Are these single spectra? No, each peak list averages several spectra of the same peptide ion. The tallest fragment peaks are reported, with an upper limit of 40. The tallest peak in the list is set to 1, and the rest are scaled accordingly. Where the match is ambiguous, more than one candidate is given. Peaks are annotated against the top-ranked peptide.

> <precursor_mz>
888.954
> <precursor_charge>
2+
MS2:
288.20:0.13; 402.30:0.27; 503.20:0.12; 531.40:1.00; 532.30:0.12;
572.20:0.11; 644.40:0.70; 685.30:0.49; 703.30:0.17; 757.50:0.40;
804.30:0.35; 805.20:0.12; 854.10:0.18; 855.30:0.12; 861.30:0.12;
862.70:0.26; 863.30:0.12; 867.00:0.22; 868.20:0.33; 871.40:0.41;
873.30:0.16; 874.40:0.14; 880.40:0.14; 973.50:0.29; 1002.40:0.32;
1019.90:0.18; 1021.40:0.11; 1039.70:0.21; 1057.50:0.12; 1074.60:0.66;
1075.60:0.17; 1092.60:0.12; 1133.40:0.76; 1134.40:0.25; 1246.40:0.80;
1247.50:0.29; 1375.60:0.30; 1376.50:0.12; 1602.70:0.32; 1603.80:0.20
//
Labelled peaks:
m/z 288.20: y2 +LR
m/z 402.30: y3 +N
m/z 531.40: y4 +E
m/z 644.40: y5 +I
m/z 757.50: y6 +I
m/z 973.50: y8 +SE
m/z 1074.60: y9 +T
m/z 503.20: b4
m/z 703.30: b6 +SI
m/z 804.30: b7 +T
m/z 1133.40: b10 +SEI
m/z 1246.40: b11 +I
m/z 1375.60: b12 +E
m/z 1602.70: b14 +NL
m/z 1057.50: y9-NH3
m/z 572.20: b5-H2O
m/z 685.30: b6-H2O
m/z 873.30: b8-H2O
m/z 1002.40: b9-H2O
m/z 863.30: a8
m/z 532.30: y4 iso1
m/z 805.20: b7 iso1
m/z 1075.60: y9 iso1
m/z 1134.40: b10 iso1
m/z 1247.50: b11 iso1
m/z 1376.50: b12 iso1
m/z 1603.80: b14 iso1
Interpretation: Q(-17.03)YLDSITSEIIENLR
Assignment confidence: 0.99
Chemical formula: C78H125N19O28; Calculated mass: 1775.8941 Da; Intensity explained: 78%; Bonds covered: 9 of 14; Order not fixed by the main ion series: Q1-D4, S5-I6, S8-E9

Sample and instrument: The sample derives from Schizosaccharomyces pombe. The method of fragmentation was CID. Low-resolution MS/MS; allow 0.5 m/z on fragment masses.